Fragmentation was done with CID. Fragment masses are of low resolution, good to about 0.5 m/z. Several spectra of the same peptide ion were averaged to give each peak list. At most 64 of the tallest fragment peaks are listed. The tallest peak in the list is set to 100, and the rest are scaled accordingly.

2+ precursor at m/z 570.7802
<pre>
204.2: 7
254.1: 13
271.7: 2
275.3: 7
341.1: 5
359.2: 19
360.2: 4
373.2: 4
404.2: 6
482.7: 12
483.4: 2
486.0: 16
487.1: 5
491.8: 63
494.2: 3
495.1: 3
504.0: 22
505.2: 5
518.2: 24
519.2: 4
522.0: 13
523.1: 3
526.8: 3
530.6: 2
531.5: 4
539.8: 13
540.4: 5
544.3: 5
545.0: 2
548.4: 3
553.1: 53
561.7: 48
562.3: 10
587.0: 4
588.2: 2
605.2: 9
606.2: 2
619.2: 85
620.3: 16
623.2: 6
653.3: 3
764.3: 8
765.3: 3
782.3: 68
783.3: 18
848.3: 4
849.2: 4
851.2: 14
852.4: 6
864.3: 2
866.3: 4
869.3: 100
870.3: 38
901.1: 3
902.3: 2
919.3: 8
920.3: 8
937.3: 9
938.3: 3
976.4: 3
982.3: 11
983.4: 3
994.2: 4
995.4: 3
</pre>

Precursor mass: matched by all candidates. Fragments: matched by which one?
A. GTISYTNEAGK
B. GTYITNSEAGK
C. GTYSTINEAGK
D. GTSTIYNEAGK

It is A, GTISYTNEAGK. Matched b and y ions: 16 for A, 9 for B, 10 for C and 11 for D.

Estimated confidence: high, 99%
Fragment assignments: b3-18 = 254.1, b4-18 = 341.1, b4 = 359.2, b4 isotope = 360.2, y4 = 404.2, y9-18^2 = 482.7, y9^2 = 491.8, a5 = 494.2, y5 = 518.2, y5 isotope = 519.2, precursor-18^2 = 561.7, b6-18 = 605.2, b6-18 isotope = 606.2, y6 = 619.2, y6 isotope = 620.3, b6 = 623.2, y7-18 = 764.3, y7 = 782.3, y7 isotope = 783.3, b8-18 = 848.3, y8-18 = 851.2, b8 = 866.3, y8 = 869.3, y8 isotope = 870.3, b9-18 = 919.3, b9-17 = 920.3, b9 = 937.3, b9 isotope = 938.3, b10-18 = 976.4, y9 = 982.3, y9 isotope = 983.4